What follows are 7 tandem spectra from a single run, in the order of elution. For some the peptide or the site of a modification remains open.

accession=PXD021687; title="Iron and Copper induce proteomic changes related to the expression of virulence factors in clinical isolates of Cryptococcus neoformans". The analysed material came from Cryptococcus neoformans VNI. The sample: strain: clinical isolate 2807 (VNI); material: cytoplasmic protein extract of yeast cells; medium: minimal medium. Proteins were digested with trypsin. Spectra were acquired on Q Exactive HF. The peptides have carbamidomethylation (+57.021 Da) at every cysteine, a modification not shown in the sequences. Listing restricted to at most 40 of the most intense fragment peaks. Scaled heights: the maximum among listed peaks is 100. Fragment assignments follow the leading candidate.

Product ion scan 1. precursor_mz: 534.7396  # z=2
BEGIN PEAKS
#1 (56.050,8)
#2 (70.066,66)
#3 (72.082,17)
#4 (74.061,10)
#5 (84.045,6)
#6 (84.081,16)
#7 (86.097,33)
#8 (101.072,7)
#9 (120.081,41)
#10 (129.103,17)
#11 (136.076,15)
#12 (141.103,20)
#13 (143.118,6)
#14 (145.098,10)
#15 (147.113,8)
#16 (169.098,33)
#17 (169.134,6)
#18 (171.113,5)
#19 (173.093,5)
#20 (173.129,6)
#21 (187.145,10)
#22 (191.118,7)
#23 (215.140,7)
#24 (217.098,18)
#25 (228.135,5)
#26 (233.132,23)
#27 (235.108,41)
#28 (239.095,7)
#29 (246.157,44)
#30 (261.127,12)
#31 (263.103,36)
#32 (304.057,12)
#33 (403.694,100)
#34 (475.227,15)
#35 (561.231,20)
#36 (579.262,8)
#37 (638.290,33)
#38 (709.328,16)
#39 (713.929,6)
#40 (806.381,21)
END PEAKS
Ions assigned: 246.157 -> y2 | 475.227 -> y4 | 638.290 -> y5 | 709.328 -> y6 | 806.381 -> y7 | 403.694 -> y7^2 | 263.103 -> b2 | 235.108 -> a2 | 141.103 -> int(PA-CO) | 169.098 -> int(PA) | 561.231 -> int(PAYND) | 70.066 -> imm P | 120.081 -> imm F | 136.076 -> imm Y
Peptide call: FDPAYNDAR
Estimated confidence: 0.99
Precursor error: -2.4 ppm; Source protein: Dehydrogenase (CNAG_01540, J9W102); Organism: Cryptococcus neoformans; Precursor neutral mass: 1067.465 Da

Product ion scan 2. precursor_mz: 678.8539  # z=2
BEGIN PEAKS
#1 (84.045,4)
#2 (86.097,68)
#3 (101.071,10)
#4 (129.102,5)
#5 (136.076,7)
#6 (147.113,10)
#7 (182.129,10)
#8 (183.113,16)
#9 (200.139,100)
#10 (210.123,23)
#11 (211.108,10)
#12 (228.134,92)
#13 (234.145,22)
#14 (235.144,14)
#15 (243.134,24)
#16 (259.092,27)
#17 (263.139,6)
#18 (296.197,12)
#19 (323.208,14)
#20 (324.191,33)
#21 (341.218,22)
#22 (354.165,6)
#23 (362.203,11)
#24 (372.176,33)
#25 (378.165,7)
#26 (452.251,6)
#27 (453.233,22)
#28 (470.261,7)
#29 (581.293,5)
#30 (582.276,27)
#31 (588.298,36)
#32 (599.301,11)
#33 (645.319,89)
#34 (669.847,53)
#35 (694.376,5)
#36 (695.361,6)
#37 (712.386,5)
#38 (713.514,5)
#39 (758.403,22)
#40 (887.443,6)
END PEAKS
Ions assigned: 147.113 -> y1 | 234.145 -> y2 | 362.203 -> y3 | 588.298 -> y5 | 645.319 -> y6 | 758.403 -> y7 | 887.443 -> y8 | 228.134 -> b2 | 341.218 -> b3 | 470.261 -> b4 | 599.301 -> b5 | 712.386 -> b6 | 129.102 -> y1-H2O | 210.123 -> b2-H2O | 211.108 -> b2-NH3 | 323.208 -> b3-H2O | 324.191 -> b3-NH3 | 452.251 -> b4-H2O | 453.233 -> b4-NH3 | 581.293 -> b5-H2O | 582.276 -> b5-NH3 | 694.376 -> b6-H2O | 695.361 -> b6-NH3 | 101.071 -> a1 | 200.139 -> a2 | 669.847 -> precursor-H2O^2 | 243.134 -> int(IE) | 259.092 -> int(EE) | 354.165 -> int(IEE-H2O) | 372.176 -> int(IEE) | 84.045 -> imm E-H2O | 86.097 -> imm L/I
Peptide call: QVIEELGPEQSK
Estimated confidence: 0.99
Precursor error: -0.0 ppm; Source protein: Glucose-6-phosphate isomerase (CNAG_03916, J9VJ43); Organism: Cryptococcus neoformans; Precursor neutral mass: 1355.693 Da

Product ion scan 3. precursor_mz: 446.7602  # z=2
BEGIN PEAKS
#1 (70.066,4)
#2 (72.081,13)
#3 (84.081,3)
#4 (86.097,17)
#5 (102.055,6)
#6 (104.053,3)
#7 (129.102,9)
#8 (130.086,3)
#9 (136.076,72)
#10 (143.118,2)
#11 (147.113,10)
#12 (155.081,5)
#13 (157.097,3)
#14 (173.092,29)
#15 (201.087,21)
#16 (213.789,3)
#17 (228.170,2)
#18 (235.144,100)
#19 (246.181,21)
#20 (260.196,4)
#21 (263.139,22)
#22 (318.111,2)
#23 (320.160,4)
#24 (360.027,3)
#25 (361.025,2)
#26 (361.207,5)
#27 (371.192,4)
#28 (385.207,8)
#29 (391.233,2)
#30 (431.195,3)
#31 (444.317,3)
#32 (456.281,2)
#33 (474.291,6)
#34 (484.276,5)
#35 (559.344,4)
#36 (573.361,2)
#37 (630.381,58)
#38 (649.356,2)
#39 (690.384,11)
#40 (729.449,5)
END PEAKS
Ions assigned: 147.113 -> y1 | 246.181 -> y2 | 361.207 -> y3 | 474.291 -> y4 | 573.361 -> y5 | 630.381 -> y6 | 729.449 -> y7 | 263.139 -> b2 | 320.160 -> b3 | 129.102 -> y1-H2O | 130.086 -> y1-NH3 | 228.170 -> y2-H2O | 456.281 -> y4-H2O | 235.144 -> a2 | 157.097 -> int(VG) | 385.207 -> int(GVID) | 72.081 -> imm V | 84.081 -> imm K-NH3 | 86.097 -> imm L/I | 136.076 -> imm Y
Peptide call: YVGVIDVK
Estimated confidence: 0.99
Precursor error: -0.8 ppm; Source protein: Homoserine dehydrogenase (CNAG_04776, J9VVM7); Organism: Cryptococcus neoformans; Precursor neutral mass: 891.506 Da

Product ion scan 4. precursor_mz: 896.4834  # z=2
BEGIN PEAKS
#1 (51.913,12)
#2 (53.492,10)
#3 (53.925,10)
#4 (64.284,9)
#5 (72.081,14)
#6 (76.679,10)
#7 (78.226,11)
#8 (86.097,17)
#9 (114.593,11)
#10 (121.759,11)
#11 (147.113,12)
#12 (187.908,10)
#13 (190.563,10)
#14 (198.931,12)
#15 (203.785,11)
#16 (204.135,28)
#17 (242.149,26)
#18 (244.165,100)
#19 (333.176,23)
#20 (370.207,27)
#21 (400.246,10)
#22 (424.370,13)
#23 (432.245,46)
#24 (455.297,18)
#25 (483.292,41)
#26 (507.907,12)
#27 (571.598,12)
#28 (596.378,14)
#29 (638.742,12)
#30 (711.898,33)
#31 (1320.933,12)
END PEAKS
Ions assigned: 147.113 -> y1 | 204.135 -> y2 | 333.176 -> y3 | 432.245 -> y4 | 242.149 -> b3 | 370.207 -> b5 | 483.292 -> b6 | 596.378 -> b7 | 455.297 -> a6 | 72.081 -> imm V | 86.097 -> imm L/I
Peptide call: AVAAGILQDVHDAVVEGK
Estimated confidence: 0.90
Precursor error: -0.2 ppm; Source protein: S-methyl-5'-thioadenosine phosphorylase (CNAG_00165, J9VDD8); Organism: Cryptococcus neoformans; Precursor neutral mass: 1790.952 Da

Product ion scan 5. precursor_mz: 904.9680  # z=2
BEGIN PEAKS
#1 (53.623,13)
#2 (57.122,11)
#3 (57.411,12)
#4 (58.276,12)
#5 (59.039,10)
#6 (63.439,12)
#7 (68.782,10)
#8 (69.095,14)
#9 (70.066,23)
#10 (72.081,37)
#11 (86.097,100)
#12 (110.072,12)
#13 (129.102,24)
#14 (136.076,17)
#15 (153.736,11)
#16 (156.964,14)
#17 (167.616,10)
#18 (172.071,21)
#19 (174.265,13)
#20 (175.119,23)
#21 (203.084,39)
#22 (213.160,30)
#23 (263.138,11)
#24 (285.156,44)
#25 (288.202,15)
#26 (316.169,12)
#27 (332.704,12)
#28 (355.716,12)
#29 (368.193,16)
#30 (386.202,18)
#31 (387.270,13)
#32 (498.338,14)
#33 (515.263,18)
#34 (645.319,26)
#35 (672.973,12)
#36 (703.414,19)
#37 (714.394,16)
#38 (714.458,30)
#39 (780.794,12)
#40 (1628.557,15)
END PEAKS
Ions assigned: 175.119 -> y1 | 288.202 -> y2 | 387.270 -> y3 | 703.414 -> y6 | 172.071 -> b2 | 285.156 -> b3 | 386.202 -> b4 | 368.193 -> b4-H2O | 515.263 -> b5-H2O | 213.160 -> int(VL) | 72.081 -> imm V | 86.097 -> imm L/I
Peptide call: NGLTFTQGWTTTNVLR
Estimated confidence: 0.90
Precursor error: -0.1 ppm; Source protein: Voltage-dependent anion channel protein 2 (CNAG_02974, J9VHP1); Organism: Cryptococcus neoformans; Precursor neutral mass: 1807.921 Da

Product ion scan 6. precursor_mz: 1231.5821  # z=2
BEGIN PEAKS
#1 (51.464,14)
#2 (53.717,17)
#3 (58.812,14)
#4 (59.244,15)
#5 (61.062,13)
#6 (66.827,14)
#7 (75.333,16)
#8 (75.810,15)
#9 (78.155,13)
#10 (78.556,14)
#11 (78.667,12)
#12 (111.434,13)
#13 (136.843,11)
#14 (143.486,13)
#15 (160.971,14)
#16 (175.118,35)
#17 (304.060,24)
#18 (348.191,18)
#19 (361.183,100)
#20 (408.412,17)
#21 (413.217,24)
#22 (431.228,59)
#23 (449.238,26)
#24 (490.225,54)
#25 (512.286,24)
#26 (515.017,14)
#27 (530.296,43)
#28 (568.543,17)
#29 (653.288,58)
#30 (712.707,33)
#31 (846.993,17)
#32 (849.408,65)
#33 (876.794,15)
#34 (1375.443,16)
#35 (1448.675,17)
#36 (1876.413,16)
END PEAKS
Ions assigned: 175.118 -> y1 | 361.183 -> y3 | 490.225 -> y4 | 653.288 -> y5 | 849.408 -> y7 | 348.191 -> b3 | 449.238 -> b4 | 431.228 -> b4-H2O | 530.296 -> b5-H2O | 1448.675 -> b13-H2O
Peptide call: VFTTVEDNQTTVMFPVYEGER
Estimated confidence: 0.90
Precursor error: +1.0 ppm; Source protein: non-chaperonin molecular chaperone ATPase (CNAG_00334, J9VEL7); Organism: Cryptococcus neoformans; Precursor neutral mass: 2461.150 Da

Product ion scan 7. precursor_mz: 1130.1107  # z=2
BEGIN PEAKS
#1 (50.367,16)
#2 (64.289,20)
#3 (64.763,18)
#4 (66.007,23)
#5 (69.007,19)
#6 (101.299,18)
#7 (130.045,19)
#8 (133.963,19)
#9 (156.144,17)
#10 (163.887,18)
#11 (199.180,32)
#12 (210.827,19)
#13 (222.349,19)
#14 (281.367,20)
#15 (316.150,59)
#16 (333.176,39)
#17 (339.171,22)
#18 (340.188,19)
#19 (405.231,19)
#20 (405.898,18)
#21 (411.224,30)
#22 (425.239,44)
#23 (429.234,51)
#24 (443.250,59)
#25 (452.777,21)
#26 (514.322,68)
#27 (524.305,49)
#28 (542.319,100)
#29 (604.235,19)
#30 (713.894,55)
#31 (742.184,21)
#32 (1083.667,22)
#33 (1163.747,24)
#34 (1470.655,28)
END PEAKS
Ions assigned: 333.176 -> y3 | 443.250 -> b4 | 542.319 -> b5 | 316.150 -> y3-NH3 | 429.234 -> y4-NH3 | 425.239 -> b4-H2O | 524.305 -> b5-H2O | 199.180 -> a2 | 514.322 -> a5 | 340.188 -> int(PIE)
Peptide call: LLSEVPIESIDGLVFSGGIGEK
Estimated confidence: 0.60
Competing matches: anything else (0.40)
Precursor neutral mass: 2258.207 Da